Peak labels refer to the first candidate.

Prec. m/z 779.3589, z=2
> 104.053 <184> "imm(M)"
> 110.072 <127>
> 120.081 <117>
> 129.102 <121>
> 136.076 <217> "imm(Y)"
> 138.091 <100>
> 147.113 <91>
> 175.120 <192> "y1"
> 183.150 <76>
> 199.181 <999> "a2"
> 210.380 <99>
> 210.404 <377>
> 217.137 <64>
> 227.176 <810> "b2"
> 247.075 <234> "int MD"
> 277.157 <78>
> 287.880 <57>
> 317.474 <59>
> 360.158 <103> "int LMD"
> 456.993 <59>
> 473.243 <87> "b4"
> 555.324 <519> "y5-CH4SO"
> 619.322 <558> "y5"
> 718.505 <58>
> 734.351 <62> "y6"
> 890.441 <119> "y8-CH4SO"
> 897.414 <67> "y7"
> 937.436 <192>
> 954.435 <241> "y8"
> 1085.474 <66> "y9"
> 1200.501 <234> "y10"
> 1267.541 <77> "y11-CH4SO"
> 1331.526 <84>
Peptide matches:
  ILMDMGYDPM(ox)VTR | 99%
PTMs: oxidation on M10
Chemical formula: C66H108N16O21S3
Matched intensity: 73%
Bond coverage: 8 of 12
Residues the ladder does not order: P9-T12

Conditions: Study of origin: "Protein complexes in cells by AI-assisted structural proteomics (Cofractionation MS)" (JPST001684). This one is from Bacillus subtilis subsp. subtilis str. 168. Conditions of this sample: strain: 168. Cleaved with trypsin. Acquisition instrument: Q Exactive.